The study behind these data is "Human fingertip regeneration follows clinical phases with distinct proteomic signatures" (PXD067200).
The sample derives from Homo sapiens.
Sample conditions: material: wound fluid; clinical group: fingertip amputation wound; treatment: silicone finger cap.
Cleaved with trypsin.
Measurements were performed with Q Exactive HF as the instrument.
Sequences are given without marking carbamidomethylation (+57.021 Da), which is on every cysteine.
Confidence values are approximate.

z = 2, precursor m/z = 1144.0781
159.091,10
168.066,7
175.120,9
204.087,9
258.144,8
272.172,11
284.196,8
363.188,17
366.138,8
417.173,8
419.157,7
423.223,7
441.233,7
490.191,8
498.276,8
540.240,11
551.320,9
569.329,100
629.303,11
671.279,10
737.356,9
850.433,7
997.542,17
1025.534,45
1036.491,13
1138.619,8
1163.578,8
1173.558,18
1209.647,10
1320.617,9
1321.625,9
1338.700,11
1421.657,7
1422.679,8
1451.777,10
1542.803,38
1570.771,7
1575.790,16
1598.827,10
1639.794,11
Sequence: GTEAAGAMFLEAIPMS(fo)IPPEVK (doubtful)
Neutral mass: 2286.142 Da
Peaks accounted for:
423.223  int. S(fo)IPP
540.240  b7-H2O
551.320  y5-H2O
569.329  y5
671.279  b8-H2O
1025.534  y9
1138.619  y10
1209.647  y11
1338.700  y12
1451.777  y13